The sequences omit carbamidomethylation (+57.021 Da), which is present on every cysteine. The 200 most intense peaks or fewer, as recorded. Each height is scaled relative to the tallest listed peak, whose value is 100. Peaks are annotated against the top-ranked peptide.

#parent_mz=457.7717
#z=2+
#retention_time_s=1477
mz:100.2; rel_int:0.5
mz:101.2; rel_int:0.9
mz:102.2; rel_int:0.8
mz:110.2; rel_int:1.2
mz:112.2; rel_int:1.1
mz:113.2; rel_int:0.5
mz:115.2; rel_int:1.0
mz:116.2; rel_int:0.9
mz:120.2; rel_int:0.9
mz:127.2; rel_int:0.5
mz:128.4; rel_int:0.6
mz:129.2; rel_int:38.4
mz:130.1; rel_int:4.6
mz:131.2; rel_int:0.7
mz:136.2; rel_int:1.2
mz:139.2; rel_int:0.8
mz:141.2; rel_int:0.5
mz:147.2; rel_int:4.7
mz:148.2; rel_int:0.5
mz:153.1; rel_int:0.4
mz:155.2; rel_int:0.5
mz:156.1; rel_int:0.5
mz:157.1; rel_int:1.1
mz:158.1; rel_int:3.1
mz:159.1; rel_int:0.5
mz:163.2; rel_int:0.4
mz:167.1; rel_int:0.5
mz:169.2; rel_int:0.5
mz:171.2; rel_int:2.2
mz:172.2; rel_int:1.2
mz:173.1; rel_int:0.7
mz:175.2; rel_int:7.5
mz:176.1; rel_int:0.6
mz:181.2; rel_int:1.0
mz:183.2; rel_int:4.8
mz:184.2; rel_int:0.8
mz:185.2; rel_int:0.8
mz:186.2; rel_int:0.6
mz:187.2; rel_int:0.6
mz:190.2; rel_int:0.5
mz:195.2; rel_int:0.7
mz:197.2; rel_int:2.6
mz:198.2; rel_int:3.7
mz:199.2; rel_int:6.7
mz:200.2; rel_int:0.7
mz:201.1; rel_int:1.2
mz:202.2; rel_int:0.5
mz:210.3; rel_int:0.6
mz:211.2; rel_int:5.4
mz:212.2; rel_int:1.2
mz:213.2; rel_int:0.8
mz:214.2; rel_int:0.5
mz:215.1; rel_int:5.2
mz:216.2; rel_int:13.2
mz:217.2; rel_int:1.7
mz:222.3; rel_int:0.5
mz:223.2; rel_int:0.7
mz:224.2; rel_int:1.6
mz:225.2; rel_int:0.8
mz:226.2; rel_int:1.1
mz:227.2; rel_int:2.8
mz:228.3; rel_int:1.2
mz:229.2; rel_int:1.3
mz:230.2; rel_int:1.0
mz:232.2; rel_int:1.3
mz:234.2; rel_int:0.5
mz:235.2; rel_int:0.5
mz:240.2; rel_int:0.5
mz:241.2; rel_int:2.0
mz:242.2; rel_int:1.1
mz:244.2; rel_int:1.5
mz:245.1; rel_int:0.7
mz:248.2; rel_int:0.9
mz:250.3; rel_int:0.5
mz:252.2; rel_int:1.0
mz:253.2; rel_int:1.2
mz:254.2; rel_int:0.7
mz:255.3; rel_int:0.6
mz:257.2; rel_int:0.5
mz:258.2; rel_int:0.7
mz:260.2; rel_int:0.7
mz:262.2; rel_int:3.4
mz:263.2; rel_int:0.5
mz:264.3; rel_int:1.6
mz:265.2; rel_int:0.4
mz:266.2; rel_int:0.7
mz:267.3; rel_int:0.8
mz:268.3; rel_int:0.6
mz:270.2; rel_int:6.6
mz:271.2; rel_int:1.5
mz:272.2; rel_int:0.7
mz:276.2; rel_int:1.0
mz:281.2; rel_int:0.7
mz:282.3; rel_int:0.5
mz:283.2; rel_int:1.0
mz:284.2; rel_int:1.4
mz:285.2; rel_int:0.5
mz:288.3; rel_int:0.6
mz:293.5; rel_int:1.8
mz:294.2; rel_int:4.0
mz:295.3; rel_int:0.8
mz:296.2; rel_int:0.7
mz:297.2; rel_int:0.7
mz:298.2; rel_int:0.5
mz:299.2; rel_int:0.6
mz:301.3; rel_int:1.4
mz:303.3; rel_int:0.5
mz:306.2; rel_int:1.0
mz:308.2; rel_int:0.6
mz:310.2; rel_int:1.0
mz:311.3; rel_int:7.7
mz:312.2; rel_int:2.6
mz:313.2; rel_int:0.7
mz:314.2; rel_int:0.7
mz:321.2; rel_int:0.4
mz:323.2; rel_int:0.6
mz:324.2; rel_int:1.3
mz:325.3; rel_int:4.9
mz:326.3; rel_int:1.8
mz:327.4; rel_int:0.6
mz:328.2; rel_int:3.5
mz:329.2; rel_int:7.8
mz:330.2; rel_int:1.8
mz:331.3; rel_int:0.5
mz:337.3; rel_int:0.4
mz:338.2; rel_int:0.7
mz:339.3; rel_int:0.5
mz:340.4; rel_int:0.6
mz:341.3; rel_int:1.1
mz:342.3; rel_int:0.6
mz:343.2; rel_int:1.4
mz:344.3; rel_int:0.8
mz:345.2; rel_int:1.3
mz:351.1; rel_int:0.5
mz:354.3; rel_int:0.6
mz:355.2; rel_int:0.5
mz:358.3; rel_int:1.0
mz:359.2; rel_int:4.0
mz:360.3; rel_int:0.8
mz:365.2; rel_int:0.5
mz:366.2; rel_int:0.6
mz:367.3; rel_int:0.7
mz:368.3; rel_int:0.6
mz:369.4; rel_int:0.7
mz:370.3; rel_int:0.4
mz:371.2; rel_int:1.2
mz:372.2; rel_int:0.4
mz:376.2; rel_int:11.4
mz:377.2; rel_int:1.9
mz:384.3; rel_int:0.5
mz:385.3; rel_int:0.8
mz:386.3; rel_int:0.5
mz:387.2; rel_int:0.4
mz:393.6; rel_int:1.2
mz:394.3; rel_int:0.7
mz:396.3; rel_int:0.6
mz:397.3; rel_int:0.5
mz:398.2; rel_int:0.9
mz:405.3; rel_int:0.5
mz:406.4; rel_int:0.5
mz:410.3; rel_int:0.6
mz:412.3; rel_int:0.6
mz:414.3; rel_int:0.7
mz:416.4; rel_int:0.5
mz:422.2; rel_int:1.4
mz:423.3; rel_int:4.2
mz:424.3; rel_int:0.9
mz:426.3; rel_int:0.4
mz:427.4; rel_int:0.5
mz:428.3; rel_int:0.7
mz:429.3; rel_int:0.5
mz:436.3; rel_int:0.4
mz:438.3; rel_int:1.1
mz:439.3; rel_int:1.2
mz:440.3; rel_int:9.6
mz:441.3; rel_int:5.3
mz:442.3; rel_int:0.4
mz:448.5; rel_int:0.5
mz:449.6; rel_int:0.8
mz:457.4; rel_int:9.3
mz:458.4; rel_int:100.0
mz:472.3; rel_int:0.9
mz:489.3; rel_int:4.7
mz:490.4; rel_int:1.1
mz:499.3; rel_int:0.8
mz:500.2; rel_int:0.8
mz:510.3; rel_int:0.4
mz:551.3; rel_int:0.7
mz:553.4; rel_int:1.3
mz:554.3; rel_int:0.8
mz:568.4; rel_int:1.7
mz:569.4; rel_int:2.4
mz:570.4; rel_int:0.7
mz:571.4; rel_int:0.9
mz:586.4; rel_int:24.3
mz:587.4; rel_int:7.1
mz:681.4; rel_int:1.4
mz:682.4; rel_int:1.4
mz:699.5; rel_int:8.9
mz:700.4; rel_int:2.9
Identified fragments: 147.2 y1 +K, 262.2 y2 +D, 376.2 y3 +N, 489.3 y4 +L, 586.4 y5 +P, 699.5 y6 +L, 216.2 b2 +SK, 329.2 b3 +L, 270.2 b5(2+) +PL, 129.2 y1-18, 244.2 y2-18, 359.2 y3-17, 472.3 y4-17, 568.4 y5-18, 569.4 y5-17, 681.4 y6-18, 682.4 y6-17, 198.2 b2-18, 199.2 b2-17, 311.3 b3-18, 301.3 a3, 360.3 y3-17 iso1, 377.2 y3 iso1, 490.4 y4 iso1, 570.4 y5-17 iso1, 587.4 y5 iso1, 700.4 y6 iso1
Proposed peptides: {"SKLPLNDK": "99%"}
Molecular formula: C40H71N11O13
Monoisotopic mass: 913.5233 Da
Bond coverage: 6 of 7
Measured neutral mass: 913.529 Da
Order not fixed by the main ion series: S1-K2

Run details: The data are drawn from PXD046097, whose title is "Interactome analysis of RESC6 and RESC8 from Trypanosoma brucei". Sampled organism(s): Trypanosoma brucei. Sample conditions: strain: procyclic form 29-13; material: mitochondrial extract; extract: streptavidin pulldown of biotinylated proteins; genotype: RESC8-TurboID, RESC14 RNAi. Enzyme used for proteolysis: trypsin. Acquisition details: instrument Orbitrap Fusion Lumos, fragmentation HCD. Fragments were measured at unit resolution, so match them within 0.5 m/z.